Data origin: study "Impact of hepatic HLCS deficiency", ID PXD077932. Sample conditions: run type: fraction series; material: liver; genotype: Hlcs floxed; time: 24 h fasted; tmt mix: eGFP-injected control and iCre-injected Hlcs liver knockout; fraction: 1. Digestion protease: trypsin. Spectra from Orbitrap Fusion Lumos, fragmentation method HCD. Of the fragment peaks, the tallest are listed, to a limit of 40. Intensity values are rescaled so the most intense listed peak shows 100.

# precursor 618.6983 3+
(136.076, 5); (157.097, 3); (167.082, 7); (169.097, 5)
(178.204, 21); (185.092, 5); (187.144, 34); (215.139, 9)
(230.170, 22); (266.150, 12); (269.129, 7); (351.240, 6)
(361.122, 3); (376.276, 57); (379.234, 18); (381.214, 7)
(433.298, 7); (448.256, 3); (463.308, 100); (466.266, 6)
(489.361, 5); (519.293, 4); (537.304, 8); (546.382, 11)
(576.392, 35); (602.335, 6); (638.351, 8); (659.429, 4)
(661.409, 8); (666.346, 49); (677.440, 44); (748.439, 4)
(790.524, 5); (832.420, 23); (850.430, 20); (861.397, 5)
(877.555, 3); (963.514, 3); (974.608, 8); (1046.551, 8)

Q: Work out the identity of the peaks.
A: y1 376.276, y2 463.308, y3 576.392, y4 677.440, y5 790.524, y6 877.555, y7 974.608, b2 215.139, y4-H2O 659.429, b11-H2O 1046.551, a2 187.144, int PS-CO 157.097, int PS-H2O 167.082, int PA 169.097, int PS 185.092, int PPA 266.150, int LPPA 379.234, int PPAIS 466.266, int PPAISA 537.304, whole tag 230.170

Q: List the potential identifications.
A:
1) TLPPAISAEPSITLSK[TMT6plex] | very strong, 99%